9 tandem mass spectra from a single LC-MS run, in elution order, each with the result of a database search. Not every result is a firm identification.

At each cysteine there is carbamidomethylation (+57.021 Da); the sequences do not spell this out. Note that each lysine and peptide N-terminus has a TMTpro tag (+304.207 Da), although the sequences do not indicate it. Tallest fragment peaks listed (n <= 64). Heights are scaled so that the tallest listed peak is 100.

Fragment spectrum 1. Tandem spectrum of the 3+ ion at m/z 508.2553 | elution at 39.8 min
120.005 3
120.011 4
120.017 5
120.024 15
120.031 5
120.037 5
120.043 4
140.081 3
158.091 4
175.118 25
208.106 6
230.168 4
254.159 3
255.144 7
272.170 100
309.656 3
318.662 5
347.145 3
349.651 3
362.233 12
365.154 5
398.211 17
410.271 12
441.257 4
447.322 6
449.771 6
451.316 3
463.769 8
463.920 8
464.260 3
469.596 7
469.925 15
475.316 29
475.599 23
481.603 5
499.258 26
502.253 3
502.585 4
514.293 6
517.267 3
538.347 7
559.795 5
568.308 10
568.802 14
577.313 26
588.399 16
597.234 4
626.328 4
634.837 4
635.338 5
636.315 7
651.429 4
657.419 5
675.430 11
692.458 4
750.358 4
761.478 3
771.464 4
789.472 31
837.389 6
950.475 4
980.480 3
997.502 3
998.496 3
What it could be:
1. GLLSNHTGS[Phospho]PR [99%]
Monoisotopic mass: 1521.7625 Da
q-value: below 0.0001
Protein's organism: Homo sapiens
Observed mass: 1521.744 Da
Annotation:
- y1-NH3, 158.09
- y1, 175.12
- y2-H2O, 254.16
- y2-NH3, 255.14
- y2, 272.17
- y6-H3PO4++, 318.66
- b1, 362.23
- y4-H3PO4, 398.21
- a2, 447.32
- b6++, 463.77
- b2, 475.32
- prec-H3PO4+++, 475.60
- y5-H3PO4, 499.26
- prec-H2O+++, 502.25
- prec-NH3+++, 502.59
- b7++, 514.29
- b9-H3PO4++, 577.31
- b3, 588.40
- y5, 597.23
- y6-H3PO4, 636.32
- b4-H2O, 657.42
- b4, 675.43
- y7-H3PO4, 750.36
- a5, 761.48
- b5-H2O, 771.46
- b5, 789.47
- y8-H3PO4, 837.39
- y9-H3PO4, 950.48

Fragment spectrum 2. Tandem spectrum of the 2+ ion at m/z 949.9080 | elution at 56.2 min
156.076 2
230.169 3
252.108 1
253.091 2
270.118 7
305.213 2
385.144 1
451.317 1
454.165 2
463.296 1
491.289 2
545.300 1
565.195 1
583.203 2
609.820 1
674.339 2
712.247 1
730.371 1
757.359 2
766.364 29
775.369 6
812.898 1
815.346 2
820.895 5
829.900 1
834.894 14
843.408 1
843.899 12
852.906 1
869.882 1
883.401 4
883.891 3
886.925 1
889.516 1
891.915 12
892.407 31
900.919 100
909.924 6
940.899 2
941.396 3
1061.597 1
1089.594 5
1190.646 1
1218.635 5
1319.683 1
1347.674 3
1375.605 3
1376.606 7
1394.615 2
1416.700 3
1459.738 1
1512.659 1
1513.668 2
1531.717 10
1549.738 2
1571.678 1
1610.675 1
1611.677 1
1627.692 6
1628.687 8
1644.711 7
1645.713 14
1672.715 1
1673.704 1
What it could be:
1. WLREAEEES[Phospho]DHN [99%]
Monoisotopic mass: 1897.8168 Da
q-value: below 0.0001
Protein's organism: Homo sapiens
Observed mass: 1897.801 Da
Annotation:
- y2-H2O, 252.11
- y2-NH3, 253.09
- y2, 270.12
- intact tag, 305.21
- y3, 385.14
- y4-H3PO4, 454.17
- a1, 463.30
- b1, 491.29
- b6++, 545.30
- y5-H3PO4, 583.20
- b7++, 609.82
- b8++, 674.34
- y6-H3PO4, 712.25
- b10-H3PO4++, 766.36
- b10++, 815.35
- b11-H3PO4++, 834.89
- b11++, 883.89
- b4, 889.52
- prec-H3PO4++, 900.92
- prec-H2O++, 940.90
- prec-NH3++, 941.40
- a6, 1061.60
- b6, 1089.59
- a7, 1190.65
- b7, 1218.64
- a8, 1319.68
- b8, 1347.67
- b9-H3PO4, 1416.70
- b10-H3PO4, 1531.72
- b10-H2O, 1611.68

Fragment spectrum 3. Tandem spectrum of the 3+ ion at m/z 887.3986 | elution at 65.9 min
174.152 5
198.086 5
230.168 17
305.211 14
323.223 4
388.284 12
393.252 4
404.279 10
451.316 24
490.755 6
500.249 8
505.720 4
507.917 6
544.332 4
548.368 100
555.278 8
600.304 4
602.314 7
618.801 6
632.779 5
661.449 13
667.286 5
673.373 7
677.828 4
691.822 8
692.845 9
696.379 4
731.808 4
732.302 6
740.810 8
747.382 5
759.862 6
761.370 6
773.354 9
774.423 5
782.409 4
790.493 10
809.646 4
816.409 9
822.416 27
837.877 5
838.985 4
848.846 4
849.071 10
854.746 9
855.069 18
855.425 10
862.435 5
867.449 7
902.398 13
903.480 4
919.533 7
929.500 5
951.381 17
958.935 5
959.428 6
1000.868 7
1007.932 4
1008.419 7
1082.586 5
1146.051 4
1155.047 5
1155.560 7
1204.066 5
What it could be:
1. VAS[Phospho]ETHS[Phospho]EGSEYEELPK [75%]
2. VAS[Phospho]ETHSEGS[Phospho]EYEELPK [5%]
3. VASETHS[Phospho]EGS[Phospho]EYEELPK [5%]
4. VASET[Phospho]HS[Phospho]EGSEYEELPK [5%]
Too few site-determining ions to place the modification firmly.
Protein's organism: Homo sapiens
Observed mass: 2659.174 Da
Annotation (top candidate):
- intact tag, 305.21
- b1, 404.28
- y1, 451.32
- b3-H3PO4, 544.33
- y2, 548.37
- b9-H3PO4++, 632.78
- y3, 661.45
- b4-H3PO4, 673.37
- b11-H3PO4++, 740.81
- b5-H3PO4, 774.42
- y4, 790.49
- prec-H3PO4+++, 854.75
- y5, 919.53
- b14-H3PO4++, 951.38
- b15-H3PO4++, 1007.93
- y6, 1082.59

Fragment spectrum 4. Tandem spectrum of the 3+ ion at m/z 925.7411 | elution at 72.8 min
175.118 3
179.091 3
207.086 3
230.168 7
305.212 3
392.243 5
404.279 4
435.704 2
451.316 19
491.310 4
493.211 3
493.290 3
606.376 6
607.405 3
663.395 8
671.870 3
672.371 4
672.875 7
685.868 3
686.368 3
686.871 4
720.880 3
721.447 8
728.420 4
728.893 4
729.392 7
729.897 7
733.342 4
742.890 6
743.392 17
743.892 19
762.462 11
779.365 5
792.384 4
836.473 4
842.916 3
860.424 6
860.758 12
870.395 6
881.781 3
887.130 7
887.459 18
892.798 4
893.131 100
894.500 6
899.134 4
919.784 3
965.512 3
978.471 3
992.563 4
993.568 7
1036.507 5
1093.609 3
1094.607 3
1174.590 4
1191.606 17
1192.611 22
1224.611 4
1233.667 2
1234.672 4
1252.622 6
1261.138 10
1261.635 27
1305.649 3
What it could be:
1. VSPAS[Phospho]PAGS[Phospho]PSADFAVHGESLGDR [85%]
Monoisotopic mass: 2774.2275 Da
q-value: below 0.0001
Protein's organism: Homo sapiens
Observed mass: 2774.201 Da
Annotation:
- y1, 175.12
- intact tag, 305.21
- b1, 404.28
- y8++, 435.70
- b2, 491.31
- b5-H3PO4, 728.42
- y7, 733.34
- y15++, 779.37
- y8, 870.40

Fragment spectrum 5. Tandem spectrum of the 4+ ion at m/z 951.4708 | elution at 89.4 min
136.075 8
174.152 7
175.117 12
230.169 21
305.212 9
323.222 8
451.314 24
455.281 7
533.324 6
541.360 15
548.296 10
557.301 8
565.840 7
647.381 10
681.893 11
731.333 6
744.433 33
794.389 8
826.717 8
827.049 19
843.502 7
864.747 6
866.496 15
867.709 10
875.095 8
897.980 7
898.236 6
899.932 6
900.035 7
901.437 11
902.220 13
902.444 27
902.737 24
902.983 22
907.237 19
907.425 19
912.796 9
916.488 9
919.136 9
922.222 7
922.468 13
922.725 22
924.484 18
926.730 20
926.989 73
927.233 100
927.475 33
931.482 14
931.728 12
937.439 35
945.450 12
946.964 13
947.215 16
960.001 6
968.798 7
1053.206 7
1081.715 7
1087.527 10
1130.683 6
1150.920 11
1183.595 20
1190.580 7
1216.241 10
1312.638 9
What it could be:
1. KGDGVLDS[Phospho]PDSGLPPSPSPSHWGLAAGGGGGER [85%]
Monoisotopic mass: 3801.8609 Da
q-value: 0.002
Protein's organism: Homo sapiens
Observed mass: 3801.854 Da
Annotation:
- y1, 175.12
- intact tag, 305.21
- b3++, 455.28
- b5++, 533.32
- b7++, 647.38
- b8-H3PO4++, 681.89
- y9, 731.33
- b12-H2O++, 899.93
- y11, 901.44
- b13-H3PO4++, 916.49
- y20++, 937.44
- prec-H2O++++, 946.96
- prec-H2O++++ isotope, 947.22

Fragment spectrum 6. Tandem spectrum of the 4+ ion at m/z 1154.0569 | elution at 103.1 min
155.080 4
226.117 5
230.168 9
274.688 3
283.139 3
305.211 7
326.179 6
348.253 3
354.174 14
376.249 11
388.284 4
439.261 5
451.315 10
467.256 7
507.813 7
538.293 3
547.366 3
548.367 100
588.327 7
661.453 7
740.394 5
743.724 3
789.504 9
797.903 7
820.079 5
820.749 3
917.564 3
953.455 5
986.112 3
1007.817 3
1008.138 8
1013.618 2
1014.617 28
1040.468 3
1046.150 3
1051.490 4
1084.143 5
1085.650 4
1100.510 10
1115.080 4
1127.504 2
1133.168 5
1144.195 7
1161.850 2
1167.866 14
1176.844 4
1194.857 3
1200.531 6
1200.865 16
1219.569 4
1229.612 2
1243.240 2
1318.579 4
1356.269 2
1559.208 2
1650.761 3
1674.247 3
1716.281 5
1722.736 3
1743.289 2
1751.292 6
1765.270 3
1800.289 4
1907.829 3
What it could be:
1. APDTNKEDDSKDNDSES[Phospho]DYMFMAPGAGAIPK [45%]
2. APDTNKEDDSKDNDS[Phospho]ESDYMFMAPGAGAIPK [35%]
3. APDTNKEDDSKDNDSESDY[Phospho]MFMAPGAGAIPK [15%]
Too few site-determining ions to place the modification firmly.
Protein's organism: Homo sapiens
Observed mass: 4612.198 Da
Annotation (top candidate):
- internal-PG, 155.08
- internal-APG, 226.12
- y2++, 274.69
- internal-PGAG, 283.14
- intact tag, 305.21
- a1, 348.25
- internal-PGAGA, 354.17
- b1, 376.25
- y1, 451.32
- internal-PGAGAI, 467.26
- y8++, 507.81
- y2, 548.37
- b3, 588.33
- y3, 661.45
- b8++, 740.39
- b12+++, 743.72
- y5, 789.50
- b9++, 797.90
- b14+++, 820.08
- y7, 917.56
- b18+++, 986.11
- y8, 1014.62
- b19+++, 1040.47
- b20+++, 1084.14
- y9, 1085.65
- b12++, 1115.08
- b21+++, 1133.17
- b22+++, 1176.84
- b23+++, 1200.53
- b23+++ isotope, 1200.87
- b14++, 1229.61
- y23-NH3++, 1559.21
- b23-H3PO4++, 1751.29
- b23++, 1800.29

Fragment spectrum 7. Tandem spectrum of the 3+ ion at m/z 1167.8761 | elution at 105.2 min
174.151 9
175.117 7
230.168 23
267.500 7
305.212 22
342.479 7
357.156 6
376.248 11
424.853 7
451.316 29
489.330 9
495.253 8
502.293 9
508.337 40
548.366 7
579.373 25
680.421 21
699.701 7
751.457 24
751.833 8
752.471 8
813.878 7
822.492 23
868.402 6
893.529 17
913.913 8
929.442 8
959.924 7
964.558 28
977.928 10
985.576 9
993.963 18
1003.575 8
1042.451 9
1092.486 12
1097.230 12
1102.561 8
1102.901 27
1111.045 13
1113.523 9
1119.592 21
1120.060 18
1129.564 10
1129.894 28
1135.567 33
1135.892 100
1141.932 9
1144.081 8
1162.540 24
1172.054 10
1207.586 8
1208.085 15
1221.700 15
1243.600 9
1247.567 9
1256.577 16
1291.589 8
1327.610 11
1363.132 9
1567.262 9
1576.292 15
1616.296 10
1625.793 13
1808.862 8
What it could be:
1. AISVRGDS[Phospho]EEAS[Phospho]GAEEEVGTVAAAATAGK [95%]
Monoisotopic mass: 3500.6570 Da
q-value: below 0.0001
Protein's organism: Homo sapiens
Observed mass: 3500.606 Da
Annotation:
- intact tag, 305.21
- b1, 376.25
- y1, 451.32
- b2, 489.33
- b7++, 502.29
- y2, 508.34
- a3, 548.37
- y3, 579.37
- y4, 680.42
- y5, 751.46
- y6, 822.49
- y7, 893.53
- y8, 964.56
- b16-H3PO4++, 977.93
- b7, 1003.58
- b17-H3PO4++, 1042.45
- y11, 1221.70
- b23-H3PO4++, 1291.59

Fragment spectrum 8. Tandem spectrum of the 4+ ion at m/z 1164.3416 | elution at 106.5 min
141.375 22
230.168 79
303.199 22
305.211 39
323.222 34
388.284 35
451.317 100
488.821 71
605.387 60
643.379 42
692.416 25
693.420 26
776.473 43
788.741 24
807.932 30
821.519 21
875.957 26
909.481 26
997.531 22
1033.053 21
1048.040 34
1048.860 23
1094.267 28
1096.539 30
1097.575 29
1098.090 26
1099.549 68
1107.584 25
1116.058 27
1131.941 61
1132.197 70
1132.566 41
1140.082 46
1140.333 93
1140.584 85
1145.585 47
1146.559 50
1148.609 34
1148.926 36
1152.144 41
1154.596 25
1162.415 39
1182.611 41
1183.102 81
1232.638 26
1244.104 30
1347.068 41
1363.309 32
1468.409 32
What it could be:
1. VKAS[Phospho]PITNDGEDEFVPSDGLDKDEYTFSPGK [90%]
Monoisotopic mass: 4653.3521 Da
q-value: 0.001
Protein's organism: Homo sapiens
Observed mass: 4653.337 Da
Annotation:
- y3++, 303.20
- intact tag, 305.21
- y1, 451.32
- b4-H3PO4++, 488.82
- y3, 605.39
- y4, 692.42
- y16+++, 788.74
- b9++, 807.93
- b12-H3PO4++, 909.48
- y13++, 1033.05
- b14++, 1096.54
- y16++, 1182.61
- y16++ isotope, 1183.10
- y8, 1232.64

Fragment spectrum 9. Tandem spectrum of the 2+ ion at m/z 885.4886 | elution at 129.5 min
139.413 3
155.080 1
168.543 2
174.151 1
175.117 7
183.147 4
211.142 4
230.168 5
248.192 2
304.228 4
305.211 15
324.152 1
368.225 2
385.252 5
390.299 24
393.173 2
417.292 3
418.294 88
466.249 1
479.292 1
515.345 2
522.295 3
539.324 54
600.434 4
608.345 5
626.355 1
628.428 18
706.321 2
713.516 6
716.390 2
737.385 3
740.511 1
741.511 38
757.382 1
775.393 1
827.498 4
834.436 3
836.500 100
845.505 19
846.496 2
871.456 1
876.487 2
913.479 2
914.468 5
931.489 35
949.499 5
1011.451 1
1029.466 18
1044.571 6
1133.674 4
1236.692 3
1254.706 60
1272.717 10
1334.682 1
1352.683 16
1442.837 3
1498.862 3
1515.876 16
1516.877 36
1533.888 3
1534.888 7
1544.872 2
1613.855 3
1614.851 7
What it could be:
1. LPLLPPES[Phospho]PGPLR [99%]
Monoisotopic mass: 1768.9813 Da
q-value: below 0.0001
Protein's organism: Homo sapiens
Observed mass: 1768.963 Da
Annotation:
- internal-PG, 155.08
- y1, 175.12
- internal-PL-CO, 183.15
- internal-PL, 211.14
- intact tag, 305.21
- internal-PPE, 324.15
- y3-NH3, 368.23
- y3, 385.25
- a1, 390.30
- b1, 418.29
- y9-H3PO4++, 466.25
- b2, 515.35
- y5-NH3, 522.30
- y5, 539.32
- a3, 600.43
- y6-H3PO4, 608.35
- b3, 628.43
- y6, 706.32
- a4, 713.52
- y7-H3PO4, 737.39
- b4, 741.51
- y8-H3PO4, 834.44
- prec-H3PO4++, 836.50
- prec-H2O++, 876.49
- y9-H3PO4, 931.49
- y9-H2O, 1011.45
- y9, 1029.47
- y10-H3PO4, 1044.57
- b8-H3PO4, 1133.67
- y12-H3PO4, 1254.71
- y12-H2O, 1334.68
- y12, 1352.68

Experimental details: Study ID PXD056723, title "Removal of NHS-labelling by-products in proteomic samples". Species listed for the study: Homo sapiens and Bos taurus. Sample conditions: strain: Expi293; material: cell line tryptic peptides; treatment: pooled quench conditions; extract: phosphopeptide enriched (Zr IMAC); pooled channels: Tris, hydroxylamine, methylamine quench. Digestion: trypsin. Spectra were acquired by HCD fragmentation; the instrument was Orbitrap Ascend.